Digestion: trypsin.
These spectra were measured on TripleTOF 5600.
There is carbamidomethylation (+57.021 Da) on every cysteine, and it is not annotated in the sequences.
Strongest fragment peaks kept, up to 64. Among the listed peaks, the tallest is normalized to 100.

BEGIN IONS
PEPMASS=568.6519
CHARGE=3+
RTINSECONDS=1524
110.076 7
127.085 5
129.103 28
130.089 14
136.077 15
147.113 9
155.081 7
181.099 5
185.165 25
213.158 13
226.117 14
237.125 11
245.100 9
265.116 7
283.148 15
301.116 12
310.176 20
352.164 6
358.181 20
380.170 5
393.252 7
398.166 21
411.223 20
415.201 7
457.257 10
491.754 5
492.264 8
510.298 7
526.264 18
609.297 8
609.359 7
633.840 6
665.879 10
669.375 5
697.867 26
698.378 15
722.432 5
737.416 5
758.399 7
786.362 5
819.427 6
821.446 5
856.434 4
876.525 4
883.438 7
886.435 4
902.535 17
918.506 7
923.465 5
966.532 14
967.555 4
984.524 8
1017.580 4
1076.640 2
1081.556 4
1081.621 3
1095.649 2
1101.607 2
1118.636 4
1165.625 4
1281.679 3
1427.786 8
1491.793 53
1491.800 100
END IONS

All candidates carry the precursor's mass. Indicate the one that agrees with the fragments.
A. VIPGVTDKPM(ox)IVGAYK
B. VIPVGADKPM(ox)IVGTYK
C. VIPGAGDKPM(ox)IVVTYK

Choose C, VIPGAGDKPM(ox)IVVTYK. The number of matched b and y ions is 5 for A, 6 for B and 12 for C.

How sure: confident
Peak assignments:
147.113	y1
310.176	y2
411.223	y3
510.298	y4
609.359	y5
722.432	y6
966.532	y8
633.840	y11^2+
697.867	y13^2+
1491.793	y14
213.158	b2
491.754	b10^2+
129.103	y1-H2O
902.535	y8-CH4SO
1427.786	y14-CH4SO
918.506	b10-CH4SO
185.165	a2
226.117	internal-PGA
301.116	internal-GAGD
358.181	internal-PM(ox)I
398.166	internal-PGAGD
526.264	internal-PGAGDK
136.077	imm Y